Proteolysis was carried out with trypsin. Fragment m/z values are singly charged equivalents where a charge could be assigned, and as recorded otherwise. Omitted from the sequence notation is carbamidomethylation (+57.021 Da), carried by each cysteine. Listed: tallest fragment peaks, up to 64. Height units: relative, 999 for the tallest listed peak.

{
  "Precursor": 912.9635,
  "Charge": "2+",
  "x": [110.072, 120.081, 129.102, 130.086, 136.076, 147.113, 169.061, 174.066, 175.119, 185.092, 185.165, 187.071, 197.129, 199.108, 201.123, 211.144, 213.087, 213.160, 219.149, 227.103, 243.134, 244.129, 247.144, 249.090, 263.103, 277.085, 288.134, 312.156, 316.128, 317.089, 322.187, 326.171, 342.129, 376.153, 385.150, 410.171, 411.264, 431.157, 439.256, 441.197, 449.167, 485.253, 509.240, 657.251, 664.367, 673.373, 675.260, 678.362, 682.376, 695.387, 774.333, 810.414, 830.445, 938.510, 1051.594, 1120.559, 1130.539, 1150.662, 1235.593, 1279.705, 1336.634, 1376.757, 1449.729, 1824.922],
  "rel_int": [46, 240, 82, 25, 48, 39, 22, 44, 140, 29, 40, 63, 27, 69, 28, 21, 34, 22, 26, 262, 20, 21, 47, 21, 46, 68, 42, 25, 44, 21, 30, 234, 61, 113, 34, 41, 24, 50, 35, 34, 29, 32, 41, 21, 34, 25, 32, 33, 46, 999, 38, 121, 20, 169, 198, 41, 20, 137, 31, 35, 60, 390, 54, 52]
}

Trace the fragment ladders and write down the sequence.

The precursor ion (m/z 912.9635, charge 2+) has a neutral mass of 1823.912 Da.

From a start of water plus a proton (19.018), the y ions read from the C-terminal end:
y1 175.119: +156.101 = R
y2 322.187: +147.068 = F
y3 485.253: +163.066 = Y
y5 695.387: +210.134 = possibly L/I + P (order not shown)
y6 810.414: +115.027 = D
y7 938.510: +128.096 = K
y8 1051.594: +113.084 = L/I
y9 1150.662: +99.068 = V
y10 1279.705: +129.043 = E
y11 1376.757: +97.052 = P
Remaining mass between the last y ion and MH+: 448.16 = a gap that this step does not resolve

b ladder as read from the N-terminus, with a proton (1.007) as the base:
b? 187.071: +186.064 = possibly W, or A + D, or E + G (order not shown)
b? 449.167: +262.096 = possibly D + F, or M + M (order not shown)
b? 675.260: +226.093 = possibly E + P (order not shown)
b? 774.333: +99.073 = V
b? 1130.539: +356.206 = a gap that this step does not resolve

From these steps alone: [186.064][262.096]PEVLKD[210.134]YFR. Read L as L or I.

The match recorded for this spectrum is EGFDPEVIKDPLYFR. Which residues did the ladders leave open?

EG accounts for the 186.064 gap (calc. 186.064).
FD accounts for the 262.096 gap (calc. 262.095).
PL accounts for the 210.134 gap (calc. 210.137).
The peptide's calculated mass is 1823.909 Da.

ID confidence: very high
Fragment annotation: 120.081 immonium F, 136.076 immonium Y, 169.061 b2-H2O, 175.119 y1, 185.092 internal DP-CO, 185.165 internal VI-CO, 187.071 b2, 199.108 internal PE-CO, 211.144 internal PL, 213.087 internal DP, 213.160 internal VI, 227.103 internal PE, 244.129 internal KD, 263.103 internal FD, 316.128 b3-H2O, 322.187 y2, 326.171 internal PEV, 342.129 internal DPE, 431.157 b4-H2O, 439.256 internal PEVI, 441.197 internal DPEV, 449.167 b4, 485.253 y3, 657.251 b6-H2O, 675.260 b6, 678.362 y5-NH3, 682.376 internal PEVIKD, 695.387 y5, 774.333 b7, 810.414 y6, 938.510 y7, 1051.594 y8, 1130.539 b10, 1150.662 y9, 1279.705 y10, 1376.757 y11, 1824.922 parent